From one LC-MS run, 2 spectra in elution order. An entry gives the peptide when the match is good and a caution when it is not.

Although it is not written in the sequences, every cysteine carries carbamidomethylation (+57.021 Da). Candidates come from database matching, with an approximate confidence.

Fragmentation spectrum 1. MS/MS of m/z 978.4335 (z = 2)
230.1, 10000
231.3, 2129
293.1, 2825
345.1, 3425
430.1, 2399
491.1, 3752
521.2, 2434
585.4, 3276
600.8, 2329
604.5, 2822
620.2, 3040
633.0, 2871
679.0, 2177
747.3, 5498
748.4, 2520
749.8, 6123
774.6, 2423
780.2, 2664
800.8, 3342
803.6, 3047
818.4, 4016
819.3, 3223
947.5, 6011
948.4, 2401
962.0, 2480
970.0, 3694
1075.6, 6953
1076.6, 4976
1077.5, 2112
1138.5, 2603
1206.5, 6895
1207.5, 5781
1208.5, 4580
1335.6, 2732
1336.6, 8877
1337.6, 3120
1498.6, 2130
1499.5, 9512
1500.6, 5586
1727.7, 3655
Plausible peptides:
1. TQN(+0.98)IYEMQEAGAQGVCR (confidence 70%)
2. TQ(+0.98)NIYEMQEAGAQGVCR (confidence 15%)
3. TQNIYEMQ(+0.98)EAGAQGVCR (confidence 10%)
Annotation, taking the likeliest candidate: 491.1: y4; 747.3: y7; 818.4: y8; 947.5: y9; 1075.6: y10; 1206.5: y11; 1335.6: y12; 1498.6: y13; 749.8: y13²⁺; 230.1: b2; 345.1: b3; 1138.5: b9; 430.1: a4; 748.4: y7 isotope; 948.4: y9 isotope; 1076.6: y10 isotope; 1207.5: y11 isotope

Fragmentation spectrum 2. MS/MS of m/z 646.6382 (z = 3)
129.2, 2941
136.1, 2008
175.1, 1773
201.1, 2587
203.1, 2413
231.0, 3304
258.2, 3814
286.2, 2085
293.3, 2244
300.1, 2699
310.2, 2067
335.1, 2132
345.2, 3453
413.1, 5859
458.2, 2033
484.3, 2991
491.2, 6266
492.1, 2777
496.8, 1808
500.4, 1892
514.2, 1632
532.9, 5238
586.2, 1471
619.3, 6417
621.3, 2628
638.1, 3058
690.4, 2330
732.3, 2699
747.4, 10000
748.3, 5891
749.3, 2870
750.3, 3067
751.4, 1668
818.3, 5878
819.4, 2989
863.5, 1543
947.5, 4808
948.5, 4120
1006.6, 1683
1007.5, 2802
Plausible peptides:
1. TQ(+0.98)NIYELQEAGAQGVCR (confidence 90%)
2. TQN(+0.98)IYELQEAGAQGVCR (confidence 5%)
Bond coverage: 14 of 16; Order not fixed by the main ion series: T1-Q2, G14-V15
Annotation, taking the likeliest candidate: 175.1: y1; 335.1: y2; 491.2: y4; 619.3: y5; 310.2: y5²⁺; 690.4: y6; 747.4: y7; 818.3: y8; 947.5: y9; 231.0: b2; 345.2: b3; 458.2: b4; 621.3: b5; 750.3: b6; 863.5: b7; 732.3: b6-H2O; 203.1: a2; 136.1: Imm-Y; 492.1: y4 isotope; 748.3: y7 isotope; 751.4: b6 isotope; 819.4: y8 isotope

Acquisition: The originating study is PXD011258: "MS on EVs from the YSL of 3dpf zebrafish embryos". The origin of the sample is Danio rerio. Embryos dissociated with collagenase I; exosomes isolated from supernatant by ultracentrifugation; GFP-trap enrichment; nanoLC C18 100 min gradient on Orbitrap Fusion, HCD with ion trap MS2. The sample: material: extracellular vesicles. The proteins were cleaved with trypsin. Instrument: LTQ Orbitrap (fragmentation by HCD). MS2 resolution: low (0.5 m/z tolerance).